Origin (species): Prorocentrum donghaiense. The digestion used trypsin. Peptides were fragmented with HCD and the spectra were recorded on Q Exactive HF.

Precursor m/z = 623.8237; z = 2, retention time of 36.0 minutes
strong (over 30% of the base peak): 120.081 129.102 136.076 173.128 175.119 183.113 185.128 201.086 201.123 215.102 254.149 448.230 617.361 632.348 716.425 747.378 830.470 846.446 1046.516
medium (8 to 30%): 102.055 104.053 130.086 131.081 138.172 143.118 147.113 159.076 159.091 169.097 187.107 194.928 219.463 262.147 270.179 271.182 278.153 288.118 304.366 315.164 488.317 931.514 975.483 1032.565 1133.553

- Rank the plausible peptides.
  LSAEVDAISWR
Est. probability: 0.99

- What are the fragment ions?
  175.119 is y1 | 448.230 is y3 | 632.348 is y5 | 747.378 is y6 | 846.446 is y7 | 975.483 is y8 | 1046.516 is y9 | 1133.553 is y10 | 201.123 is b2 | 183.113 is b2-H2O | 254.149 is b3-H2O | 173.128 is a2 | 131.081 is int SA-CO | 159.076 is int SA | 185.128 is int AI | 187.107 is int VD-CO | 201.086 is int AE | 215.102 is int VD | 288.118 is int SAE | 102.055 is Imm-E | 159.091 is Imm-W

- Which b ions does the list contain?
  b2.

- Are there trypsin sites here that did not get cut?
  None were missed.

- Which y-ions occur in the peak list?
  y1, y3, y5, y6, y7, y8, y9 and y10.

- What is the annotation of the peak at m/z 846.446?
  The identity of the m/z 846.446 peak is y7: the last 7 residues (VDAISWR), charge 1+.